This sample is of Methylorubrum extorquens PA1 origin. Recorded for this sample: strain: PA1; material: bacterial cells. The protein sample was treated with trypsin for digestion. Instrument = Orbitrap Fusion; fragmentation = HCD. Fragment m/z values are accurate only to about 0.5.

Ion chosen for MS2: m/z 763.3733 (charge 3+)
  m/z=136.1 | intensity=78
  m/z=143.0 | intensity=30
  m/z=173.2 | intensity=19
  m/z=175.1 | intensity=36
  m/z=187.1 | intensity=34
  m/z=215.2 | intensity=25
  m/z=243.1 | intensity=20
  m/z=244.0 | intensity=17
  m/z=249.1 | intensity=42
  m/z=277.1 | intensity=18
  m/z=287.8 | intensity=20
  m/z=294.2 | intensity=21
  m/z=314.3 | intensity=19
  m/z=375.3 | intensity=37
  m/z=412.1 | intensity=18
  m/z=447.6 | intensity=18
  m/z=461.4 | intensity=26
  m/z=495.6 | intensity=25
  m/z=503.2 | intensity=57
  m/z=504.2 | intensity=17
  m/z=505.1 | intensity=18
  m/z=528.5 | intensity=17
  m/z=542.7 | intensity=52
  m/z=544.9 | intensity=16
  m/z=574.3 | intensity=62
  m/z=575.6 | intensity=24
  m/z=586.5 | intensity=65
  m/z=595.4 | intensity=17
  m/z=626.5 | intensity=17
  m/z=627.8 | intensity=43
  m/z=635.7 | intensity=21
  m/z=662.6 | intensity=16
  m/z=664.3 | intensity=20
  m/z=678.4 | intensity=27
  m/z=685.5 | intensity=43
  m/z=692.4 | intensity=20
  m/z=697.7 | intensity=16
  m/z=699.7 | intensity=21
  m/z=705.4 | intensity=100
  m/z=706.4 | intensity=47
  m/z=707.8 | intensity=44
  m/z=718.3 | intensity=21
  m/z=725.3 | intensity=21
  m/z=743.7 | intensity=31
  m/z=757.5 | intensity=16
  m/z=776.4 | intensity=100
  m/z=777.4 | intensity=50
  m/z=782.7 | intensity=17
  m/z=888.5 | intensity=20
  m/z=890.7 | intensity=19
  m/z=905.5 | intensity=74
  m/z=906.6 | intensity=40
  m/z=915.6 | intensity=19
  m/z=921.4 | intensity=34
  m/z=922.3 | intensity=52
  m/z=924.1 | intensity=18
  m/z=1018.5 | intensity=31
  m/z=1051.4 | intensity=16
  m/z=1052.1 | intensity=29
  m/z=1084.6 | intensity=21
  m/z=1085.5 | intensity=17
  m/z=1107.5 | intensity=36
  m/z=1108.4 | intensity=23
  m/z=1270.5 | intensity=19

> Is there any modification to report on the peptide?
No reportable modification.

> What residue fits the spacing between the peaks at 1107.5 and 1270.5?
The gap comes to 163.0. The residue that fits is tyrosine (Y), residue mass 163.1.

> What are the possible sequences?
VSPPYHDDPVYIEAMAQSIR (99%)

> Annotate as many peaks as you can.
m/z 175.1: y1+
m/z 375.3: y3+
m/z 503.2: y4+
m/z 574.3: y5+
m/z 287.8: y5++
m/z 705.4: y6+
m/z 776.4: y7+
m/z 905.5: y8+
m/z 1018.5: y9+
m/z 1051.4: y18++
m/z 187.1: b2+
m/z 1107.5: b10+
m/z 1270.5: b11+
m/z 635.7: b11++
m/z 692.4: b12++
m/z 888.5: y8-NH3+
m/z 136.1: Imm-Y
m/z 504.2: y4+ 13C
m/z 706.4: y6+ 13C
m/z 777.4: y7+ 13C
m/z 906.6: y8+ 13C
m/z 1108.4: b10+ 13C

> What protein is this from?
Ferrochelatase (hemH, A0AAX3WL88), residues 189 to 208.

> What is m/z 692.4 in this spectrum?
The peak at m/z 692.4 comes from b12++, that is, the first 12 residues (VSPPYHDDPVYI), charge 2+.

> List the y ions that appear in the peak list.
y1, y3, y4, y5, y6, y7, y8, y9 and y18.

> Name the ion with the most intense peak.
The m/z 705.4 peak is y6+, meaning the last 6 residues (MAQSIR), charge 1+.